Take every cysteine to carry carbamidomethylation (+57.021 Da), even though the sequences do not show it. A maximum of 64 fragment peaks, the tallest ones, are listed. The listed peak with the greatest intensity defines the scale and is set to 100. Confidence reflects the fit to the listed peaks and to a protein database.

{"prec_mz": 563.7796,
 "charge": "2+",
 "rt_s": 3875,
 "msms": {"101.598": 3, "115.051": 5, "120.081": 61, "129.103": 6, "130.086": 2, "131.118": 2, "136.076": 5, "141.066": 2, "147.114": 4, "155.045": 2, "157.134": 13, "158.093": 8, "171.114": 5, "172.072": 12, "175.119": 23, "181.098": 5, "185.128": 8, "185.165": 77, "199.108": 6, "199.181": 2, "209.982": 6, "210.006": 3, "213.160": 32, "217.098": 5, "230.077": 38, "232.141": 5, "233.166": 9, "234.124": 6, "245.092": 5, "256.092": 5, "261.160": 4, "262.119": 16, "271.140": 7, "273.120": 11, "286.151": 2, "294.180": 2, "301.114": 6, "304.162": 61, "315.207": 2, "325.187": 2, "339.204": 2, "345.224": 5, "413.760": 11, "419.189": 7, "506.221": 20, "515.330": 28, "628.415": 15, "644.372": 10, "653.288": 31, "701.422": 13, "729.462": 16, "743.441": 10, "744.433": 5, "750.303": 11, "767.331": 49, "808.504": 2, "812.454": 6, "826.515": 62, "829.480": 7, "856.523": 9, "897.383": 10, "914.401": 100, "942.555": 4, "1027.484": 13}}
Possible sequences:
1. VLFNFSDER | low, 50%
2. VIFNFSDER | low, 50%
The sequence fits with Ile and with Leu.
Neutral mass: 1125.545 Da
Labelled peaks for the leading candidate: 120.081 -> imm(F), 158.093 -> y1-17, 175.119 -> y1, 185.165 -> a2, 213.160 -> b2, 233.166 -> int. LF-28, 234.124 -> int. FN-28, 261.160 -> int. LF, 262.119 -> int. FN, 286.151 -> y2-18, 304.162 -> y2, 419.189 -> y3, 506.221 -> y4, 653.288 -> y5, 750.303 -> y6-17, 767.331 -> y6, 897.383 -> y7-17, 914.401 -> y7, 1027.484 -> y8
Further peaks fit a co-eluting peptide: GGDAPTLGILGR [z=2] - 115.051 -> b2, 230.077 -> b3, 232.141 -> y2, 301.114 -> b4, 345.224 -> y3, 515.330 -> y5, 628.415 -> y6, 729.462 -> y7, 826.515 -> y8

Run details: The sample originates from Clostridioides difficile 630. Experimental condition: strain: 630; material: spores; extract: total spore proteins, urea 8 M. The peptides come from proteins digested with trypsin. MS2 spectra: HCD, acquired on Q Exactive HF.